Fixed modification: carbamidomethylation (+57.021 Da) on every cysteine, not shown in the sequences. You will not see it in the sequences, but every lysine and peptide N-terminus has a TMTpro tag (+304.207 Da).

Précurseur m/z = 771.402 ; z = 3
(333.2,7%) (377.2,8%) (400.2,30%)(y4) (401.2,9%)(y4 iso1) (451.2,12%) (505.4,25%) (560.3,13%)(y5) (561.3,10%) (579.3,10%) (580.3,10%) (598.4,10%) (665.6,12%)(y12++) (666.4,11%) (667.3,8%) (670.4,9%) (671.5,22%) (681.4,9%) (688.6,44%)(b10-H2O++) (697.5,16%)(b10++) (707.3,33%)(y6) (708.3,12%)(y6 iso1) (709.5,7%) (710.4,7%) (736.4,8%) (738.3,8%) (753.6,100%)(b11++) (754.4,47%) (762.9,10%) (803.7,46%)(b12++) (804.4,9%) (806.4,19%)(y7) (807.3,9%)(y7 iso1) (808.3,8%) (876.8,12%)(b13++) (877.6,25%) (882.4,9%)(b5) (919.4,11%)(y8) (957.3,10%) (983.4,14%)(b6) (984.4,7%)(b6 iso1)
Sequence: CCSAVTPVTILVFCGPAR
Conf.: very likely
Molecular formula: C94[13C]7H167N25[15N]2O28S3 | Calculated monoisotopic mass: 2311.1812 Da | Intensity explained: 58% | Bond coverage: 7 of 17 | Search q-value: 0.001 | Taxon: Homo sapiens

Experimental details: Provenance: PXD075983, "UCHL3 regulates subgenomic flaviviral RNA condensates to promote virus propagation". The sample was taken from Homo sapiens. The study asks which host proteins associate with Zika virus subgenomic flaviviral RNA (sfRNA) during infection. HEK293 cells expressing a BoxB-tagged sfRNA or a control RNA motif together with the BASU biotin ligase were infected with Zika virus or mock-infected, and biotinylated proteins were captured on streptavidin and quantified by isobaric-labelled LC-MS/MS. The sample: strain: HEK293; material: streptavidin pulldown of cell lysate; extract: biotinylated proteins (BASU proximity labelling, streptavidin enrichment); mixed conditions: ZIKV sfRNA-BoxB or control RNA motif, Zika virus or mock infection. The peptides result from digestion with trypsin. Mass spectrometer: Q Exactive HF. Fragmentation method: CID. Fragment masses are of low resolution, good to about 0.5 m/z.